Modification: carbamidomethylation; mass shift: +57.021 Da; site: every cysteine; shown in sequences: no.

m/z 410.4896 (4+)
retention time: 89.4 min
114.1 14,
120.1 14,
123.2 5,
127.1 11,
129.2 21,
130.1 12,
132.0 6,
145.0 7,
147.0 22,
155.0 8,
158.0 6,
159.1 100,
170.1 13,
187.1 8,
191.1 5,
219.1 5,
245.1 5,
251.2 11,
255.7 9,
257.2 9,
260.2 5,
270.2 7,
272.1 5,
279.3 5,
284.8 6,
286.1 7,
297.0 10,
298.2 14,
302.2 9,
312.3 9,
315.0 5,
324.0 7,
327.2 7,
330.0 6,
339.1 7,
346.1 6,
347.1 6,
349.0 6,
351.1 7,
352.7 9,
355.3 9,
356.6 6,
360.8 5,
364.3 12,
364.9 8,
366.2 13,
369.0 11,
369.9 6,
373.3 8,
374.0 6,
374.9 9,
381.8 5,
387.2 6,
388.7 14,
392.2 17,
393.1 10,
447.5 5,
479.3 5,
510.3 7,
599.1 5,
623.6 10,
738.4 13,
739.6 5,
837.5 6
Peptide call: SVWKGPFVDLHLLK (confident, 99%)
Mods: none
Elemental formula: C80H123N19O18
Calculated mass: 1637.9293 Da
Mass error: -0.0 ppm
Order taken from the database: S1-V2, W3-K4, G5-F7, H11-L12
Fragment matches: [(147.0, "y1"), (260.2, "y2"), (510.3, "y4"), (255.7, "y4++"), (623.6, "y5"), (312.3, "y5++"), (738.4, "y6"), (837.5, "y7"), (187.1, "b2"), (251.2, "b4++"), (129.2, "y1-H2O"), (373.3, "y3 or b3"), (120.1, "imm F"), (159.1, "imm W"), (739.6, "y6 isotope")]

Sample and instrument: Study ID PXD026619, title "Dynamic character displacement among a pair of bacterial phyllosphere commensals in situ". Species in the dataset: Rhizobium sp. Leaf68 and Sphingomonas sp. Leaf257. The digesting enzyme was trypsin. The instrument was Orbitrap Fusion, and the fragmentation method was HCD. MS2 resolution: low (0.5 m/z tolerance).